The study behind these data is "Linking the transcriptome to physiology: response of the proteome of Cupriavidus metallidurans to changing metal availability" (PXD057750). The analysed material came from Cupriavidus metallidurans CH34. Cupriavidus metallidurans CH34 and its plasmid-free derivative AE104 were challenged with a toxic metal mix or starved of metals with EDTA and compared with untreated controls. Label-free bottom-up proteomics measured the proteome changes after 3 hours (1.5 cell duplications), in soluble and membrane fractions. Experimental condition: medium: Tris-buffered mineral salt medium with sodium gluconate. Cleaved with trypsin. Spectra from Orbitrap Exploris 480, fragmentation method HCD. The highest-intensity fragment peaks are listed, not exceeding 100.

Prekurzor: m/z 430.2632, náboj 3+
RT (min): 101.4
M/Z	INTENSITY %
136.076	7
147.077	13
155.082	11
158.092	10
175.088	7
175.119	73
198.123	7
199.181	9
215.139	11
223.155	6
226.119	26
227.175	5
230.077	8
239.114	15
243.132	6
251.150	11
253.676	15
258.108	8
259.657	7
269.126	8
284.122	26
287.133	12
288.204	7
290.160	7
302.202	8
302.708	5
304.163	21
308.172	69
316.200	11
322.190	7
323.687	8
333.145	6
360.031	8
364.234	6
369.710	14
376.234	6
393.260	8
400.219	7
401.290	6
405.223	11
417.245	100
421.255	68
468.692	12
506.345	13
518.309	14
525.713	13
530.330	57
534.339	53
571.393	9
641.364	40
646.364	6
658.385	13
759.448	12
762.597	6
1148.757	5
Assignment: GLHLLPQILER
Confidence: 99%
Also possible: none close
Mods: none; Molecular formula: C59H101N17O15; Precursor mass error: +1.1 ppm; Matched intensity: 72%; Backbone bonds with an ion: 8 of 10; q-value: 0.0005; Source protein: Transcriptional regulator, LysR family (Rmet_3570, Q1LHD4); Organism: Cupriavidus metallidurans; Observed mass: 1287.768 Da; Termini: one end was not made by the enzyme
Labelled peaks: 175.119 = y1; 304.163 = y2; 417.245 = y3; 530.330 = y4; 658.385 = y5; 308.172 = b3; 421.255 = b4; 534.339 = b5; 316.200 = b6(2+); 759.448 = b7; 158.092 = y1-NH3; 287.133 = y2-NH3; 400.219 = y3-NH3; 641.364 = y5-NH3; 369.710 = y6-NH3(2+); 290.160 = b3-H2O; 393.260 = a4; 506.345 = a5; 198.123 = int(PQ-CO); 199.181 = int(LL-CO); 215.139 = int(LE-CO); 223.155 = int(LH-CO); 226.119 = int(PQ); 227.175 = int(LL); 243.132 = int(LE); 251.150 = int(LH); 364.234 = int(LHL)